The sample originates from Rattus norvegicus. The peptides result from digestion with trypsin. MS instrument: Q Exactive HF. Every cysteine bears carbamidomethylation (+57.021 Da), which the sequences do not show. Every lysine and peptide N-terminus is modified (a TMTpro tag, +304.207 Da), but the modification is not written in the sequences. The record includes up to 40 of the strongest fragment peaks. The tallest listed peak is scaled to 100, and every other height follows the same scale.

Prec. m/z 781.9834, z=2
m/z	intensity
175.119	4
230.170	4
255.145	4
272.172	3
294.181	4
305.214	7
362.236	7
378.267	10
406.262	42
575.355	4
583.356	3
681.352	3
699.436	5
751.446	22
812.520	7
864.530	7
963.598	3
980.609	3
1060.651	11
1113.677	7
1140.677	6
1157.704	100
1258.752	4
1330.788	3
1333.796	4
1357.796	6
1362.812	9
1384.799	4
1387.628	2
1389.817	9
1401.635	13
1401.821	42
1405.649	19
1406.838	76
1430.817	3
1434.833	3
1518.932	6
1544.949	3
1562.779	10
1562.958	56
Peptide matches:
#1 TPPVLPAPLTPR (confident)
PTMs: only the fixed ones
Formula: C67[13C]7H124N16[15N]2O18
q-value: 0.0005
Species: Rattus norvegicus
Measured neutral mass: 1561.952 Da
Order taken from the database: P6-A7, P8-T10
Marked peaks:
  1157.70 y_11+
  1562.96 p+
  406.26 b_1+
  751.45 y_7+
  1060.65 y_10+
  378.27 a_1+
  864.53 y_8+
  812.52 b_5+
  305.21 whole tag
  1140.68 y_11-NH3+
  699.44 b_4+
  575.36 int PPVLPA
  294.18 int PPV
  255.15 y_2-NH3+
  175.12 y_1+
  583.36 y_5+
  272.17 y_2+
  980.61 b_7+
  963.60 y_9+